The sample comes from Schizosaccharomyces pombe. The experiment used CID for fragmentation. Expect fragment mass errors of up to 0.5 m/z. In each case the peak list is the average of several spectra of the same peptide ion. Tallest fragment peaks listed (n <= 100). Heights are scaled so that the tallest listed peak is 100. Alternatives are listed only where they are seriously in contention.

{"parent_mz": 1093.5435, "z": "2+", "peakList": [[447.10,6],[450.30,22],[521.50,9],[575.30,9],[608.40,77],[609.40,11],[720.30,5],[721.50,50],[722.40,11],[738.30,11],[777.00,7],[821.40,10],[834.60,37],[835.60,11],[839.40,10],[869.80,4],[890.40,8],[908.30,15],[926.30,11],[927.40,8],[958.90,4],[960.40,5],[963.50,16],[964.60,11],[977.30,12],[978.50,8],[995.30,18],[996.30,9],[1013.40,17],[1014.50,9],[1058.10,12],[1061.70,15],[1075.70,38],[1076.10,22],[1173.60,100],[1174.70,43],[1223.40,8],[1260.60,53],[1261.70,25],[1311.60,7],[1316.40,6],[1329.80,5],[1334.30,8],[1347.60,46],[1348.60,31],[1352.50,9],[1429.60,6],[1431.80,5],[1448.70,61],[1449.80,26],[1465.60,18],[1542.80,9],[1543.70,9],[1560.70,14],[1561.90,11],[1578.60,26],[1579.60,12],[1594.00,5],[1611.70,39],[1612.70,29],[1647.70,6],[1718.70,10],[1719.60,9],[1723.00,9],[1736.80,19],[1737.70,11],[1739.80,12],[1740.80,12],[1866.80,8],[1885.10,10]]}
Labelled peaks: 450.30 is y3 +FQR; 608.40 is y5 +SA; 721.50 is y6 +I; 834.60 is y7 +I; 963.50 is y8 +E; 1173.60 is y10 +PL; 1260.60 is y11 +S; 1347.60 is y12 +S; 1448.70 is y13 +T; 1611.70 is y14 +Y; 1739.80 is y15 +Q; 1058.10 is y18²⁺ +M(+15.99)DL; 447.10 is b4; 575.30 is b5 +Q; 738.30 is b6 +Y; 839.40 is b7 +T; 926.30 is b8 +S; 1013.40 is b9 +S; 1223.40 is b11 +PL; 1352.50 is b12 +E; 1465.60 is b13 +I; 1578.60 is b14 +I; 1736.80 is b16 +SA; 1329.80 is y12-H2O; 1431.80 is y13-NH3; 1594.00 is y14-H2O; 720.30 is b6-H2O; 821.40 is b7-H2O; 908.30 is b8-H2O; 995.30 is b9-H2O; 1560.70 is b14-H2O; 1647.70 is b15-H2O; 1718.70 is b16-H2O; 1866.80 is b17-NH3; 609.40 is y5 M+1; 722.40 is y6 M+1; 835.60 is y7 M+1; 927.40 is b8 M+1; 964.60 is y8 M+1; 1014.50 is b9 M+1; 1174.70 is y10 M+1; 1261.70 is y11 M+1; 1348.60 is y12 M+1; 1449.80 is y13 M+1; 1579.60 is b14 M+1; 1612.70 is y14 M+1; 1719.60 is b16-H2O M+1; 1737.70 is b16 M+1; 1740.80 is y15 M+1
Peptide call: AM(+15.99)DLQYTSSPLEIISAFQR
ID confidence: 99%
Molecular formula: C96H152N24O32S
Calculated mass: 2185.0725 Da
Intensity explained: 83%
Bonds covered: 12 of 18
Residues the ladder does not order: M2-L4, P10-L11, S15-A16, F17-R19